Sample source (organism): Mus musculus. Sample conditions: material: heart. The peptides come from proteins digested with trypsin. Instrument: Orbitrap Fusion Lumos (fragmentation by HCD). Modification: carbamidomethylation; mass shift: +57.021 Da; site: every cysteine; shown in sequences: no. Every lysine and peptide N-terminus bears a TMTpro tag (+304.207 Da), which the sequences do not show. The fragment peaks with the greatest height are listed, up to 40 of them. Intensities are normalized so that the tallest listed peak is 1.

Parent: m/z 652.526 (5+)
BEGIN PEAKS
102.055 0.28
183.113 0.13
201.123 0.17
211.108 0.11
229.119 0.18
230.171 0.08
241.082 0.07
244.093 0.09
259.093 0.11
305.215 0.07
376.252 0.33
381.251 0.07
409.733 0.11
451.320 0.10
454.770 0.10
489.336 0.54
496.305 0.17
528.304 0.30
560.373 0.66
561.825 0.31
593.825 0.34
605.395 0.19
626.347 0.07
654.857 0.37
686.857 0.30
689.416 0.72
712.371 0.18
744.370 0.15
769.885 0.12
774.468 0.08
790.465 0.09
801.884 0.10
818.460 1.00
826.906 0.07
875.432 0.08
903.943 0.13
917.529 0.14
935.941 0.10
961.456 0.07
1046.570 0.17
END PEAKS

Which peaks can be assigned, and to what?
102.055  immonium E
201.123  int(EV-CO)
211.108  int(EV-H2O)
229.119  int(EV)
241.082  int(EE-H2O)
244.093  int(QD)
259.093  int(EE)
305.215  whole tag
376.252  b1
381.251  y4(2+)
451.320  y1
454.770  y5(2+)
489.336  b2
496.305  y6-CH4SO(2+)
528.304  y6(2+)
560.373  b3
561.825  y7-CH4SO(2+)
593.825  y7(2+)
605.395  y3
654.857  y9-CH4SO(2+)
686.857  y9(2+)
689.416  b4
712.371  y10-CH4SO(2+)
744.370  y10(2+)
769.885  y11-CH4SO(2+)
790.465  a5
801.884  y11(2+)
818.460  b5
903.943  y14-CH4SO(2+)
917.529  b6
935.941  y14(2+)
1046.570  b7

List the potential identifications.
ALAEEVEVQDGPNDDGEMFM(ox)RPGK - 0.95

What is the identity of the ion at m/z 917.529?
You are looking at b6 at m/z 917.529, which corresponds to the first 6 residues (ALAEEV), charge 1+.

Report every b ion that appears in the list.
b1, b2, b3, b4, b5, b6 and b7.

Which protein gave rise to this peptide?
Cytochrome c1, heme protein, mitochondrial (Cyc1, Q9D0M3), residues 147 to 170.